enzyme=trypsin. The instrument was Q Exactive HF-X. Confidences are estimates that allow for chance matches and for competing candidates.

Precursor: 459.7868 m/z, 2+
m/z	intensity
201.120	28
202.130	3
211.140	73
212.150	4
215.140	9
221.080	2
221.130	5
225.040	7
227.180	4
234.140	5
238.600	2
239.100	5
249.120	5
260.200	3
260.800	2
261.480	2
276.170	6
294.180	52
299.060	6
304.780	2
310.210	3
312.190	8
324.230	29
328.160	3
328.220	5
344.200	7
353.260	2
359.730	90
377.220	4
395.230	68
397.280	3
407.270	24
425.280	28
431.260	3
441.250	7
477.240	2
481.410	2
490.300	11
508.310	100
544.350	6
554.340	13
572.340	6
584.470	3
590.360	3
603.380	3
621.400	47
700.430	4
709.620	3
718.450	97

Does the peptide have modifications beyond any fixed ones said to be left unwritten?
No modifications to list.

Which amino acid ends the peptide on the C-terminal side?
Lysine, written K.

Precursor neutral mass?
The expression (m/z − 1.00728) × 2 evaluates to 917.559 Da.

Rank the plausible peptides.
SLPIITFK
Probability correct: 99%

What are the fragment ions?
y4 508.310; y6 718.450; y6^2 359.730; y3 395.230; y2 294.180; y5 621.400; int(LPI) 324.230; b2 201.120; y7-H2O^2 407.270; y4-H2O 490.300; int(IT) 215.140; y2-H2O 276.170; int(PIITF) 572.340; y6-H2O 700.430; y3-H2O 377.220; y5-H2O 603.380

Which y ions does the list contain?
y2, y3, y4, y5 and y6.